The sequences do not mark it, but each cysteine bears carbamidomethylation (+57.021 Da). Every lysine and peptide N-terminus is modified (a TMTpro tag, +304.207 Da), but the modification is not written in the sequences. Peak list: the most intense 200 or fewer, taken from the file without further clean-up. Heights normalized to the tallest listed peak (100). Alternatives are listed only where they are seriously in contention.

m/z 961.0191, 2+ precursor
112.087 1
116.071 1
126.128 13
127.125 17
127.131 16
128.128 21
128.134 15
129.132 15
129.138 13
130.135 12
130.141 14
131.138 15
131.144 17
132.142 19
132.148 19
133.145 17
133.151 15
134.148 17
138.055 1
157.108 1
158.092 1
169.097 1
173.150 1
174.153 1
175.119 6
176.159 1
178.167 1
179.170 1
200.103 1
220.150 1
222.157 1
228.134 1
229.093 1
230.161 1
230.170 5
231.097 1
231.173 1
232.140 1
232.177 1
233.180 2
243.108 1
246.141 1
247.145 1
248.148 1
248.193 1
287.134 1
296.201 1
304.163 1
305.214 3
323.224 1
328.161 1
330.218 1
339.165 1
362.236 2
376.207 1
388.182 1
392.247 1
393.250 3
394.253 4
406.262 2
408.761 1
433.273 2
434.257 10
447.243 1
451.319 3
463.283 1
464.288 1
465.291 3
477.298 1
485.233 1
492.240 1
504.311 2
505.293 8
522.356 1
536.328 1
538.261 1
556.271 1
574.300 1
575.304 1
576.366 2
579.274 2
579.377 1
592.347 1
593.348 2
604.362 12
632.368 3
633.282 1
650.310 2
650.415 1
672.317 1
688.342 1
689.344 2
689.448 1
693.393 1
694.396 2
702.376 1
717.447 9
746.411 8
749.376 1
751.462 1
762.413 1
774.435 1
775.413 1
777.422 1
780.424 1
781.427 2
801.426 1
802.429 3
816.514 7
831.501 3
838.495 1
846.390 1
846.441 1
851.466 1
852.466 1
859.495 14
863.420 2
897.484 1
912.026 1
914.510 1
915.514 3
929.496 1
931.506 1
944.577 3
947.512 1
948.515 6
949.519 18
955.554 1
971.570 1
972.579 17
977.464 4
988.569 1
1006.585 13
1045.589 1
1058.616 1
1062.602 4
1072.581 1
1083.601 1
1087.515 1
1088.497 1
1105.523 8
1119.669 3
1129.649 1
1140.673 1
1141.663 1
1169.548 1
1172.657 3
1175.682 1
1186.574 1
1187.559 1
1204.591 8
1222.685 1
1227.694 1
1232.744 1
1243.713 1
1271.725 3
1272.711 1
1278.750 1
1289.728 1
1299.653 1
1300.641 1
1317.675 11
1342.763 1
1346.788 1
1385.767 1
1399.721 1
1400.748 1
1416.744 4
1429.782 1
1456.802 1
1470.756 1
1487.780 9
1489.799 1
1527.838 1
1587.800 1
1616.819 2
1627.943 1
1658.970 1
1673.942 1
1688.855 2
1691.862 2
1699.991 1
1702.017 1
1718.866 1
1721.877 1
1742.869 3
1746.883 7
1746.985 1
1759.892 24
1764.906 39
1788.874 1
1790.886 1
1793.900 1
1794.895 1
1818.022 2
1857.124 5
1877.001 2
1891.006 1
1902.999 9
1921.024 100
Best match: EAVLVQNNVASSTER (99%)
Precursor mass error: -0.0 ppm; Backbone bonds with an ion: 13 of 14; Source protein: Uncharacterized protein LOC103050372 (LOC103050372, A0A9F2NQG5); Position in protein: 338-352; Protein's organism: Python bivittatus; Residues whose order the peaks leave open: S12-T13
Annotated peaks: 175.12 y1 +R | 304.16 y2 +E | 492.24 y4 +ST | 579.27 y5 +S | 650.31 y6 +A | 749.38 y7 +V | 863.42 y8 +N | 977.46 y9 +N | 1105.52 y10 +Q | 1204.59 y11 +V | 1317.68 y12 +L | 1416.74 y13 +V | 1487.78 y14 +A | 434.26 b1 +E | 505.29 b2 +A | 604.36 b3 +V | 717.45 b4 +L | 816.51 b5 +V | 944.58 b6 +Q | 1058.62 b7 +N | 1172.66 b8 +N | 1271.73 b9 +V | 1342.76 b10 +A | 157.11 y1-H2O | 158.09 y1-NH3 | 287.13 y2-NH3 | 388.18 y3-NH3 | 633.28 y6-NH3 | 846.39 y8-NH3 | 1087.52 y10-H2O | 1088.50 y10-NH3 | 1186.57 y11-H2O | 1187.56 y11-NH3 | 1299.65 y12-H2O | 1300.64 y12-NH3 | 1399.72 y13-NH3 | 1470.76 y14-NH3 | 406.26 a1 | 477.30 a2 | 576.37 a3 | 689.45 a4 | 1921.02 prec | 328.16 internal NNV | 112.09 R-NH3 immonium | 305.21 intact tag | 126.13 tag reporter | 127.13 tag reporter | 127.13 tag reporter | 128.13 tag reporter | 128.13 tag reporter | 129.13 tag reporter | 129.14 tag reporter | 130.14 tag reporter | 130.14 tag reporter | 131.14 tag reporter | 131.14 tag reporter | 132.14 tag reporter | 132.15 tag reporter | 133.15 tag reporter | 133.15 tag reporter | 134.15 tag reporter

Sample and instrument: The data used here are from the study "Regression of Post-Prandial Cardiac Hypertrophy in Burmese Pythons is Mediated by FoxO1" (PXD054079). Sample: Python bivittatus. The digestion used trypsin. Acquisition instrument: Q Exactive HF-X. Peaks come from MaxQuant's processed lists, in which most multiply charged fragments are given as 1+.